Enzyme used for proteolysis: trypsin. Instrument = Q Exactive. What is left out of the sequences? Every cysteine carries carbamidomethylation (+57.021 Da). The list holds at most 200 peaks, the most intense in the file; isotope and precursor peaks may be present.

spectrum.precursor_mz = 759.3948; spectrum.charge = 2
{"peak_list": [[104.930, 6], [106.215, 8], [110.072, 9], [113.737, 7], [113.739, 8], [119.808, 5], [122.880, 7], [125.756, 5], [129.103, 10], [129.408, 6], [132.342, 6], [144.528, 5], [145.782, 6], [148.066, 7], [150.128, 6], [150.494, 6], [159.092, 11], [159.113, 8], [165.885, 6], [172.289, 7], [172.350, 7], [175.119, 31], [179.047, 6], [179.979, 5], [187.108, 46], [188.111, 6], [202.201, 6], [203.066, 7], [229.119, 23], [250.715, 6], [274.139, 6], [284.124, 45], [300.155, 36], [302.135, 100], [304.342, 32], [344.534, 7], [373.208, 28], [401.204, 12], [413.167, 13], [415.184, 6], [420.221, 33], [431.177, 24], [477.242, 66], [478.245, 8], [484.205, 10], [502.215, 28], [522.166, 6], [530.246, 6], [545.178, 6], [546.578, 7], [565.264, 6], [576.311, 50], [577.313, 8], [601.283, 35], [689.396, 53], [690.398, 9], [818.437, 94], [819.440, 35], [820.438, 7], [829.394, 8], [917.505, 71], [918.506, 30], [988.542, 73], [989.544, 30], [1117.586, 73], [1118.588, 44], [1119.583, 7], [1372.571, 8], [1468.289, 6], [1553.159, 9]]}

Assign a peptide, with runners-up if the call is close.
- VSDVEAVEIVGGSTR	99%

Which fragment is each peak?
159.11: a2
175.12: y1
187.11: b2
188.11: b2 13C
203.07: internal-SD
229.12: internal-VE
274.14: a3
284.12: b3-H2O
300.16: internal-VEA
302.14: b3
373.21: a4
401.20: b4
415.18: internal-DVEA
420.22: y4
431.18: internal-SDVE
477.24: y5
478.25: y5 13C
530.25: b5
576.31: y6
577.31: y6 13C
601.28: b6
689.40: y7
690.40: y7 13C
818.44: y8
819.44: y8 13C
820.44: y8 13C2
829.39: b8
917.51: y9
918.51: y9 13C
988.54: y10
989.54: y10 13C
1117.59: y11
1118.59: y11 13C
1119.58: y11 13C2